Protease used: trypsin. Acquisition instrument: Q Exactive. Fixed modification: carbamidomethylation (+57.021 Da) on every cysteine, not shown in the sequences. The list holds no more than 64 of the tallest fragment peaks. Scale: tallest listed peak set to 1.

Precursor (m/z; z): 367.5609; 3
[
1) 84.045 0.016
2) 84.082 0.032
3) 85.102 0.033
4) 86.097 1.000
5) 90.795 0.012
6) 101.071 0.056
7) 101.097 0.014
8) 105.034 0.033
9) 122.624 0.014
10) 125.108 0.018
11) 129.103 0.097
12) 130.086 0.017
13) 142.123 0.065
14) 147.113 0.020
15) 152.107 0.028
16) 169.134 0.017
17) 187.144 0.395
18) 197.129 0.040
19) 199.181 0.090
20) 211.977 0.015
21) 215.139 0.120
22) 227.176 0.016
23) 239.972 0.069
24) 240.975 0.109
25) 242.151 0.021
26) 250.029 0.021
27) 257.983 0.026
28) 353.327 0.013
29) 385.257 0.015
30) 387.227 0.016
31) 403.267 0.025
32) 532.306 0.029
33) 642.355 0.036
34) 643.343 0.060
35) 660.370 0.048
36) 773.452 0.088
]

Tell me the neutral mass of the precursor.
It is 1099.661 Da, since (m/z − 1.00728) × 3 gives that value.

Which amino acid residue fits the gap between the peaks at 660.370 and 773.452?
Here the gap is 113.082, a match for leucine or isoleucine (L/I) with its residue mass of 113.084.

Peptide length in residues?
Number of residues: 9.

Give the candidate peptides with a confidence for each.
#1 LTIIQEQKK - confident

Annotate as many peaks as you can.
84.045 -> imm(E-18); 84.082 -> imm(K-17); 86.097 -> imm(L/I); 101.071 -> imm(Q); 129.103 -> y1-18; 130.086 -> y1-17; 147.113 -> y1; 187.144 -> a2; 197.129 -> b2-18; 199.181 -> internal-II-28; 215.139 -> b2; 227.176 -> internal-II; 242.151 -> internal-IQ; 385.257 -> y3-18; 387.227 -> y6(2+); 403.267 -> y3; 532.306 -> y4; 642.355 -> y5-18; 643.343 -> y5-17; 660.370 -> y5; 773.452 -> y6

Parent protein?
40S ribosomal protein S4 (CHLRE_06g308250v5, A8IMP6), residues 246 to 254.